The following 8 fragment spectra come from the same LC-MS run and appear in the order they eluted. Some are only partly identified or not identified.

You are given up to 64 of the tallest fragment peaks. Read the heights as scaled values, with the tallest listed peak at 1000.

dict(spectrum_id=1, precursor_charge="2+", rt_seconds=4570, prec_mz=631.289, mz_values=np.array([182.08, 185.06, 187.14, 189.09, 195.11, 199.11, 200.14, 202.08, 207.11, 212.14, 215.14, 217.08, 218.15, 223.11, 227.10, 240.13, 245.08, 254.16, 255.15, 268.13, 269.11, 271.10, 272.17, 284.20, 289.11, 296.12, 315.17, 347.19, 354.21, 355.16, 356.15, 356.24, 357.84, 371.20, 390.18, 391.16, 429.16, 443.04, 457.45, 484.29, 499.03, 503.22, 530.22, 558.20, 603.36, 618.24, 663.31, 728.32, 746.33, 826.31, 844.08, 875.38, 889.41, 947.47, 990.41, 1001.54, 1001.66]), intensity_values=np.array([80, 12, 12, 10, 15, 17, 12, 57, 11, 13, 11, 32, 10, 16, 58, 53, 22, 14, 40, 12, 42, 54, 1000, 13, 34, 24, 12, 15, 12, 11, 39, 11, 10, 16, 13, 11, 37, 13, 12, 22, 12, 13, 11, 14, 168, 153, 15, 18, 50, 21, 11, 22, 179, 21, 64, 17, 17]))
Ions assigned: int. PE-CO 199.11, a2 217.08, int. PE 227.10, b2 245.08, y2-H2O 254.16, y2-NH3 255.15, y2 272.17, b3-H2O 355.16, b3-NH3 356.15, int. PEEF 503.22, int. PEEFD 618.24, y5 663.31, b7 875.38, y7 889.41, b8 990.41
Ranking: {"DEKPEEFDPR": "99%"}
Calculated mass: 1260.5622 Da
Cleavages seen: 5 of 9
Precursor neutral mass: 1260.563 Da

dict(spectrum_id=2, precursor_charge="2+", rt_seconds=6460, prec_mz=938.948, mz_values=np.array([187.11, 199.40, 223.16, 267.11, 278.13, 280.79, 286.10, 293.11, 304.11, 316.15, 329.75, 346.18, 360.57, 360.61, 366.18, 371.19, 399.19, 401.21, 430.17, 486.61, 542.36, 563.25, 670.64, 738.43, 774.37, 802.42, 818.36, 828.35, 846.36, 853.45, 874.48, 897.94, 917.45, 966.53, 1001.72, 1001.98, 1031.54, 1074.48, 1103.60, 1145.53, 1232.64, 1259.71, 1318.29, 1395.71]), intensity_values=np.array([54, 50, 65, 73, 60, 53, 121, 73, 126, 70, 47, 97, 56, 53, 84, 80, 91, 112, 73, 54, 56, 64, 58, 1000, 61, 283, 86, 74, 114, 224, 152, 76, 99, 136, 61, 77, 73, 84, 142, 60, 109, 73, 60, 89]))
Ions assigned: b3-H2O 286.10, b3 304.11, y3 346.18, int. HID 366.18, b4-H2O 399.19, int. YEH 430.17, y7-CH4SO 738.43, y7 802.42, a7 818.36, b7-H2O 828.35, b7 846.36, y8-CH4SO 853.45, y8 917.45, y9-CH4SO 966.53, b9 1074.48, y10-CH4SO 1103.60, y11-CH4SO 1232.64, y12-CH4SO 1395.71
Ranking: {"ESSLYEHIDPM(ox)LVGNR via the M+1 peak": "85%"}
Calculated mass: 1874.8833 Da
Cleavages seen: 5 of 15
Precursor neutral mass: 1875.881 Da (M+1 peak)

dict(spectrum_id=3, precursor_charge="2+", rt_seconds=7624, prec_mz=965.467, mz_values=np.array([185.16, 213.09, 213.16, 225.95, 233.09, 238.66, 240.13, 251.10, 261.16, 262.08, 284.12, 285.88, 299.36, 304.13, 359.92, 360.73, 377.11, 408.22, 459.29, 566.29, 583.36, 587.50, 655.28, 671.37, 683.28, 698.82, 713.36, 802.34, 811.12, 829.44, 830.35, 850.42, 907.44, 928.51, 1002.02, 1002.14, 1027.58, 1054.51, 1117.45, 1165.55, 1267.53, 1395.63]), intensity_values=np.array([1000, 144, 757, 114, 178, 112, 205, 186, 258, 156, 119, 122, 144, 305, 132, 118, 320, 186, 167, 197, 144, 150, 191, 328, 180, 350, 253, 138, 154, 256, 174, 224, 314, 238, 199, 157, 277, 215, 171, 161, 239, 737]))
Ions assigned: a2 185.16, int. PD 213.09, b2 213.16, int. YS-H2O 233.09, int. YS 251.10, y3 261.16, int. APD 284.12, y4 408.22, y6 566.29, int. PDEFGH 683.28, y7 713.36, y8 850.42, y9 907.44, y10 1054.51, y11-H2O 1165.55, y13 1395.63
Ranking: {"VIYSAPDEFGHFGTFGGK via the M+1 peak": "99%"}
Calculated mass: 1927.9105 Da
Cleavages seen: 9 of 17
Precursor neutral mass: 1928.919 Da (M+1 peak)

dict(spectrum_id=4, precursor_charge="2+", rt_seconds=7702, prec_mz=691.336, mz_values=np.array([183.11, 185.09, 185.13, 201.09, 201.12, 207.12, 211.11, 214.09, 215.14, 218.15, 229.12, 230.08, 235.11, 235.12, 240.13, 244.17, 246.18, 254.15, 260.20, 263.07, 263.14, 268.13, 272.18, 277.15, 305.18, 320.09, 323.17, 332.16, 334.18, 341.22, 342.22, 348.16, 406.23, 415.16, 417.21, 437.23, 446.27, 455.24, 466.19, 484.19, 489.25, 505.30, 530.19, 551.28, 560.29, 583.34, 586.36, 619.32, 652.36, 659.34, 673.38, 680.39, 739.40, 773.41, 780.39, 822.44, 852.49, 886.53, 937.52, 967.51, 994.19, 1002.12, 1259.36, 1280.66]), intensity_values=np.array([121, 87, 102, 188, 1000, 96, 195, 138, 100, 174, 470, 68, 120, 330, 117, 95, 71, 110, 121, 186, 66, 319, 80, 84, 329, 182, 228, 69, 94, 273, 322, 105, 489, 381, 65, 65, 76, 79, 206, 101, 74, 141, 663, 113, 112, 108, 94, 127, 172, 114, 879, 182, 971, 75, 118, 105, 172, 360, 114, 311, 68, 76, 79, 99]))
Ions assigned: a2 183.11, y2-NH3 201.12, b2 211.11, y2 218.15, int. DI 229.12, int. SF 235.11, a3 240.13, int. M(ox)D 263.07, b3 268.13, y3 305.18, int. GM(ox)D 320.09, int. SFV 334.18, y4 406.23, b4 415.16, b5-CH4SO 466.19, y5 505.30, b5 530.19, y6 652.36, p-CH4SO++ 659.34, y7 739.40, y8 852.49, y9 967.51
Ranking: {"IN(-nh3)GM(ox)DISFVTSAK": "75%"}
Precursor neutral mass: 1380.657 Da

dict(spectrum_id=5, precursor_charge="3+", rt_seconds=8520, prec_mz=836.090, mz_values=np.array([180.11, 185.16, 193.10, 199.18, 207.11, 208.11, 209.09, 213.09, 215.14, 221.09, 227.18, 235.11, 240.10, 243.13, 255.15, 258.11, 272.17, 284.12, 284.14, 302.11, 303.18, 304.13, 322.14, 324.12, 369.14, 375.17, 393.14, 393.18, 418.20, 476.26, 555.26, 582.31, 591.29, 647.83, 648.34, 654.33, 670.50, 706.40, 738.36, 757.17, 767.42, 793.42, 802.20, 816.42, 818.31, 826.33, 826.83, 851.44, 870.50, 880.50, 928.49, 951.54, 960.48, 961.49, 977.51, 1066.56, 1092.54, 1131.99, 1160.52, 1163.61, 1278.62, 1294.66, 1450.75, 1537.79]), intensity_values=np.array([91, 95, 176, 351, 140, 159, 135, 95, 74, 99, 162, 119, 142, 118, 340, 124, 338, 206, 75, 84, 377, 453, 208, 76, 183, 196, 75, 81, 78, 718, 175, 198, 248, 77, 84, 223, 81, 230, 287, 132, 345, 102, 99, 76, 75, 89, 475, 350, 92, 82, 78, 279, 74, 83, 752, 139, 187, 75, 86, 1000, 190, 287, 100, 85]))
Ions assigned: a2 199.18, b2 227.18, int. PDA 284.12, y3 303.18, int. SGVM 375.17, y4 418.20, y5 555.26, y11++ 582.31, y12++ 647.83, y12++ iso1 648.34, y6 654.33, y7 767.42, y8 880.50, y9 951.54, y10 1066.56, y11 1163.61, y12 1294.66, y14 1450.75, y15 1537.79
Ranking: {"LIEQEIENSGVMPDAILVHDGAR": "99%"}
Calculated mass: 2505.2533 Da
Cleavages seen: 13 of 22
Precursor neutral mass: 2505.248 Da

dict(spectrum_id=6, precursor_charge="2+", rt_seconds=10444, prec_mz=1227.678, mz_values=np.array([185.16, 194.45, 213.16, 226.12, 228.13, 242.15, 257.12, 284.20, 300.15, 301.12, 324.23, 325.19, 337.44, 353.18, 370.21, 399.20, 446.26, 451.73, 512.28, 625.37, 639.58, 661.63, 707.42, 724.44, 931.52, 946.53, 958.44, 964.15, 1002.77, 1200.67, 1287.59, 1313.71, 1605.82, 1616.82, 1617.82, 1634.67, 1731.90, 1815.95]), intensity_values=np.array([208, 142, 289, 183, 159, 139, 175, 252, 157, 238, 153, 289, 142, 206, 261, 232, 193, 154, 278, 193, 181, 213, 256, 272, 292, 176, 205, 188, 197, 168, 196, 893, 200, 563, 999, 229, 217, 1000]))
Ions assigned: a2 185.16, b2 213.16, int. VAA 242.15, b3 284.20, int. DIA 300.15, int. PQV 325.19, int. QQL 370.21, int. AAQQ 399.20, y4 446.26, b7 724.44, b15-H2O 1605.82, y15 1616.82, y15 iso1 1617.82
Ranking: {"IVAAQQLLPQVTMDDAVLTDIAK via the M+1 peak": "60%"}
Precursor neutral mass: 2453.341 Da (M+1 peak)

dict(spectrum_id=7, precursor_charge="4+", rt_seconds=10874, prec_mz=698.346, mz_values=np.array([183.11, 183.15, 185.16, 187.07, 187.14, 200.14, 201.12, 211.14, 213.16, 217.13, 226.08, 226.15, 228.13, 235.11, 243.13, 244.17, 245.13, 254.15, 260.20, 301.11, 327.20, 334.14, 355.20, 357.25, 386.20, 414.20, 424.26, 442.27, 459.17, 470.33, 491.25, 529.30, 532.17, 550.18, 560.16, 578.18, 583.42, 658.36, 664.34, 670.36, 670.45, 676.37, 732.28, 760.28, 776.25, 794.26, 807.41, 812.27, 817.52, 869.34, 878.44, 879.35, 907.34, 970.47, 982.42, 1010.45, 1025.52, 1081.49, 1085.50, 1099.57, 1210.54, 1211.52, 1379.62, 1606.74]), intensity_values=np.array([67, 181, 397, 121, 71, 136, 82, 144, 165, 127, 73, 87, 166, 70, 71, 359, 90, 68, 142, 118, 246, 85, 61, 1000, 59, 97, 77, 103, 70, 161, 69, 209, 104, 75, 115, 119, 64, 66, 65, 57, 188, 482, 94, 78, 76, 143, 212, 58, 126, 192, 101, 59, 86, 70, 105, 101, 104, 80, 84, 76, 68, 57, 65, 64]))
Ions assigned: a2 185.16, b2 213.16, y2-H2O 226.15, y2 244.17, b3 327.20, int. FAD 334.14, y4-H2O 424.26, y4 442.27, int. LTEF 491.25, y5 529.30, y6-H2O 658.36, y6 676.37, y7 807.41, y8 970.47, y9 1085.50
Ranking: {"VINLEDGKWSLTEFADYMFSPTPK via the M+2 peak": "90%"}
Calculated mass: 2787.3466 Da
Cleavages seen: 9 of 23
Precursor neutral mass: 2789.355 Da (M+2 peak)

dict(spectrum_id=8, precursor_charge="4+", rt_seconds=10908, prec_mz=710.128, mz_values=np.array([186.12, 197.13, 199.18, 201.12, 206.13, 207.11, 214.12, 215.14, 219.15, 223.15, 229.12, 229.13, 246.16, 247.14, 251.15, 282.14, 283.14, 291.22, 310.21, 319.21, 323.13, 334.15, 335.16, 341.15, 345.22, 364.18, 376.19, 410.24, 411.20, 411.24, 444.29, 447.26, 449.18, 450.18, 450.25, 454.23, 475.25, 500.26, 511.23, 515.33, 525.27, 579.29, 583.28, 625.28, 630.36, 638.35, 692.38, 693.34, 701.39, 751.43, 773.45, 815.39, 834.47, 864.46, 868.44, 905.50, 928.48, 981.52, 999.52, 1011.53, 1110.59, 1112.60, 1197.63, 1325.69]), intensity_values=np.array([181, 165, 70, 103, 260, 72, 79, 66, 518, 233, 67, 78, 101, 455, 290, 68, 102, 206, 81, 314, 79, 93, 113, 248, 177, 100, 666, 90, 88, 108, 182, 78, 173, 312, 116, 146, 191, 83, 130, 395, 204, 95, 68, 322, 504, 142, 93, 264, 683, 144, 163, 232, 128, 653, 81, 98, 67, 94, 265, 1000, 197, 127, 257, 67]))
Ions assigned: int. VP 197.13, int. VE-CO 201.12, int. LT 215.14, a2 219.15, int. VE 229.12, y2-NH3 229.13, y2 246.16, b2 247.14, int. PGGE 341.15, y3 345.22, b3 376.19, y4 444.29, a4 447.26, int. PGGEI 454.23, b4 475.25, y5 515.33, int. PGGEIA 525.27, y6 630.36, y7 701.39, b8 815.39, y8 864.46, b9 928.48, b10 999.52, y9 1011.53, y10 1110.59, b11 1112.60, y11 1197.63, y13 1325.69
Ranking: {"FVEVPGGEIALLTAGGGASVFYADAVVAR via the M+1 peak": "99%"}
Calculated mass: 2835.4807 Da
Cleavages seen: 18 of 28
Precursor neutral mass: 2836.483 Da (M+1 peak)

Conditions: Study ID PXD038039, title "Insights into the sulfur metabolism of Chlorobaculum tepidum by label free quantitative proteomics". Taxon: Chlorobaculum tepidum TLS. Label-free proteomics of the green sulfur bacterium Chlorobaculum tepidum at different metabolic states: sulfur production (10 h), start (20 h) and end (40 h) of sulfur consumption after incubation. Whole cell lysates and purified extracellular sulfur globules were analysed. Recorded for this sample: material: whole cell lysate; time: 20 hours post incubation. Digested with trypsin. Fragmentation = HCD.